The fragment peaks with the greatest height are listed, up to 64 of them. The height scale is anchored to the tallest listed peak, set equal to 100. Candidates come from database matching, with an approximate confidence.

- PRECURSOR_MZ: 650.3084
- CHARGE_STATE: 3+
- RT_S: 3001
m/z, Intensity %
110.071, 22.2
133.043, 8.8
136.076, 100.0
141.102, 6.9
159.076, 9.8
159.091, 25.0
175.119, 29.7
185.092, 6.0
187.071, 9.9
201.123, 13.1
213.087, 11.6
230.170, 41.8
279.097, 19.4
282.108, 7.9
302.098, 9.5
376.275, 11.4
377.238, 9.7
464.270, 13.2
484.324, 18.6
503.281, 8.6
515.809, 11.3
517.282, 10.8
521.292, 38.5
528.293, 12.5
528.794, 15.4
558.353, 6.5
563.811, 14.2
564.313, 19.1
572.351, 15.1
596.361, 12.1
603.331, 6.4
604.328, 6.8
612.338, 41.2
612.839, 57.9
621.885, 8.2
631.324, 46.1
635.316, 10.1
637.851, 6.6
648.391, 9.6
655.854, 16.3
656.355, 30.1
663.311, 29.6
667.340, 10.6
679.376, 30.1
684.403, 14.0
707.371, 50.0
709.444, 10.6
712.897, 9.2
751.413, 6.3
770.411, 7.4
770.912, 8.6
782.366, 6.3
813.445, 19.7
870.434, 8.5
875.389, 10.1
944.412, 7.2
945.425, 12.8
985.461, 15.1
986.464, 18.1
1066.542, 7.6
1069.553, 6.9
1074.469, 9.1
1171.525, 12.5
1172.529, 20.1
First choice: (+229.16)-GTENPFEYDYETVR - 99%
Modified residues: a TMT 6/10/11-plex tag on the N-terminus
Backbone bonds with an ion: 7 of 13
From protein: Sodium/potassium-transporting ATPase subunit gamma (Fxyd2, Q04646)
Organism: Mus musculus
Neutral mass: 1947.903 Da
Identified fragments:
175.119 → y1
667.340 → y5
782.366 → y6
945.425 → y7
1074.469 → y8
517.282 → b3
631.324 → b4
603.331 → a4
136.076 → imm. Y
230.170 → cleaved tag

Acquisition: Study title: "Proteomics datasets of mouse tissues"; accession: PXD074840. The sample originates from Mus musculus. Recorded for this sample: strain: C57BL/6N; sex: male and female mixed in TMT set. The proteins underwent trypsin digestion. Precursors were fragmented using HCD; instrument: Orbitrap Exploris 240.